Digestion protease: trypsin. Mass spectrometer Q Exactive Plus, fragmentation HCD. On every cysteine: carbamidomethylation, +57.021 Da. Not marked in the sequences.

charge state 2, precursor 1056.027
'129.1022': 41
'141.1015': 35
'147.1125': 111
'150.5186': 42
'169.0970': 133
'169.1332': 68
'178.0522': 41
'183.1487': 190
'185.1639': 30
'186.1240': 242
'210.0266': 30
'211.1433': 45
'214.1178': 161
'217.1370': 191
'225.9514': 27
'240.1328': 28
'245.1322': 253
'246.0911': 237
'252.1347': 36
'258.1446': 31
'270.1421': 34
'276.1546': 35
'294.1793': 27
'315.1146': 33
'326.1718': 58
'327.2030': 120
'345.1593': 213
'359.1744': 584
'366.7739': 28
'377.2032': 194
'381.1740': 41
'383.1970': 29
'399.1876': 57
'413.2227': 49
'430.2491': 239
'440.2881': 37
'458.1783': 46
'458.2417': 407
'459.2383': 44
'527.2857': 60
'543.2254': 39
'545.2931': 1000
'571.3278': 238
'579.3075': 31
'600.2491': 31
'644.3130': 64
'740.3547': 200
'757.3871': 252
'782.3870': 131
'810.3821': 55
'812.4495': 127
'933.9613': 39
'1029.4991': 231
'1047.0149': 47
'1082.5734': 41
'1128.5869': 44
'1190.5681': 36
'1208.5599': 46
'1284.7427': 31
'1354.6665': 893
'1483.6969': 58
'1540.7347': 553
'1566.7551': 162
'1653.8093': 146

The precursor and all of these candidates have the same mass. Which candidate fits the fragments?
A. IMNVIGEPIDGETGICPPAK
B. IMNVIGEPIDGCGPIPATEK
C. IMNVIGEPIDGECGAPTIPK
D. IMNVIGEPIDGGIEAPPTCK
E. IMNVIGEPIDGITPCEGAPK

B, sequence IMNVIGEPIDGCGPIPATEK.

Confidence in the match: secure, 99%
Ion assignments: {"y5": 545.2931, "y13": 1354.6665, "b3": 359.1744, "y15": 1540.7347, "b4": 458.2417, "b2": 245.1322, "b7": 757.3871, "int(NV-CO)": 186.1240, "a4": 430.2491, "b5": 571.3278, "int(MN)": 246.0911, "y10": 1029.4991, "int(MNV)": 345.1593, "b7-NH3": 740.3547, "y3": 377.2032, "a2": 217.1370, "int(PI-CO)": 183.1487, "b15": 1566.7551, "int(NV)": 214.1178, "y16": 1653.8093, "int(PA)": 169.0970, "y8": 812.4495, "int(NVI)": 327.2030, "y1": 147.1125, "y5-H2O": 527.2857, "int(PID)": 326.1718, "y14": 1483.6969, "int(PATE)": 399.1876, "precursor-H2O++": 1047.0149, "int(PI)": 211.1433, "y1-H2O": 129.1022, "y18++": 933.9613, "int(PIDGC)": 543.2254, "int(PAT-H2O)": 252.1347, "y2": 276.1546, "int(PA-CO)": 141.1015, "int(PAT)": 270.1421, "y2-H2O": 258.1446}